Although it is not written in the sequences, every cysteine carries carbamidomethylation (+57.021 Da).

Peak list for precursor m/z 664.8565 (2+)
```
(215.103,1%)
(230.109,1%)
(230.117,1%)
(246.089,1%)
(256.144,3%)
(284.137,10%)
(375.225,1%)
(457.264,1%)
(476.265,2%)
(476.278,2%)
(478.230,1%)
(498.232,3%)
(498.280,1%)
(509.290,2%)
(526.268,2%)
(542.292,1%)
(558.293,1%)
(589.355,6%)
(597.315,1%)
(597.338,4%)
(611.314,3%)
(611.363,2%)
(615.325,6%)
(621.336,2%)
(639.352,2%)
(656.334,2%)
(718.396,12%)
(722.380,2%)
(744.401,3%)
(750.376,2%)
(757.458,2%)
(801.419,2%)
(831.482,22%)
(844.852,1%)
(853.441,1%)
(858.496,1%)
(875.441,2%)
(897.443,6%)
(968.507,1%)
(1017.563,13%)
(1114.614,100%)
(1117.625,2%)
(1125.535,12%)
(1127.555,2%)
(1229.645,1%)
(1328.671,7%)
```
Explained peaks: 375.23 y3+ +LDK, 476.28 y4+ +T, 589.36 y5+ +L, 718.40 y6+ +E, 831.48 y7+ +L, 1017.56 y8+ +W, 509.29 y8++, 1114.61 y9+ +P, 1229.65 y10+ +D, 615.33 y10++, 215.10 b2+ +VD, 498.23 b4+ +PW, 611.31 b5+ +L, 853.44 b7+ +EL, 656.33 precursor-NH3++, 457.26 int(LELT), 526.27 int(PWLE), 639.35 int(PWLEL)
Candidate: VDPWLELTLDK
Estimated confidence: firm
Mods: none; Formula: C62H97N13O19; Calculated monoisotopic mass: 1327.7024 Da; Mass error: -2.9 ppm; Intensity explained: 70%; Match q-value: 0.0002; Protein: 2-oxoglutarate dehydrogenase E1 component (sucA, A0A0H3C4B5); Protein positions: 937-947; Species: Caulobacter vibrioides; Termini: one end was not made by the enzyme

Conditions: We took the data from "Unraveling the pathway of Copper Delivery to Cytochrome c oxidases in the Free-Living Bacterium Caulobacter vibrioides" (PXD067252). Sample source (organism): Caulobacter vibrioides NA1000. Sample conditions: strain: NA1000; material: whole cells. enzyme=trypsin. Spectra from timsTOF Pro.